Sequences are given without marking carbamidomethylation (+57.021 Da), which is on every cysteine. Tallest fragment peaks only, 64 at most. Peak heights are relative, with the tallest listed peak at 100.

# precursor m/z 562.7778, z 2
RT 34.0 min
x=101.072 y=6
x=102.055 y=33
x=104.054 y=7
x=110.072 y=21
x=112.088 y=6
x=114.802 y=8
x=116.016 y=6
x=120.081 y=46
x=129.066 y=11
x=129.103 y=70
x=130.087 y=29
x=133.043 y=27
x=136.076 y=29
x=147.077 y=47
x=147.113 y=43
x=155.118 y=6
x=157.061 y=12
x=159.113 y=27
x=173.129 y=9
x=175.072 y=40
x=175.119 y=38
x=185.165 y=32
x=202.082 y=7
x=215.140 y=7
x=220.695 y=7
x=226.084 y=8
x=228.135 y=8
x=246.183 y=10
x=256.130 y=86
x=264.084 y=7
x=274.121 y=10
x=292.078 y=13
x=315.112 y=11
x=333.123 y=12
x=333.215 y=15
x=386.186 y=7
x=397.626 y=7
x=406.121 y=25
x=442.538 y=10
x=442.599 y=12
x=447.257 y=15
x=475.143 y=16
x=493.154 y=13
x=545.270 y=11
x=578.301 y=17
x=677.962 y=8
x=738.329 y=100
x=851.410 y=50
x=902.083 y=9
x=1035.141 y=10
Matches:
1. SSVICMNSVK: almost certain
PTMs: only the fixed ones; Monoisotopic mass: 1123.5366 Da; Error: +4.0 ppm; Explained intensity: 62%; Backbone bonds with an ion: 8 of 9; Residues whose order the peaks leave open: none
Marked peaks: 147.113 y1, 246.183 y2, 333.215 y3, 447.257 y4, 578.301 y5, 738.329 y6, 851.410 y7, 175.072 b2, 129.103 y1-H2O, 130.087 y1-NH3, 157.061 b2-H2O, 256.130 b3-H2O, 147.077 a2, 202.082 int(NS), 264.084 int(CM-CO), 274.121 int(IC), 292.078 int(CM), 315.112 int(MNS-H2O), 333.123 int(MNS), 406.121 int(CMN), 493.154 int(CMNS), 104.054 M immonium, 133.043 C(cam) immonium

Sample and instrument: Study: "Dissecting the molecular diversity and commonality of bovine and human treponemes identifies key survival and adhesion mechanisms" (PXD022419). Experimental condition: material: cell pellet. Protease used: trypsin. What were the spectra measured on? Q Exactive.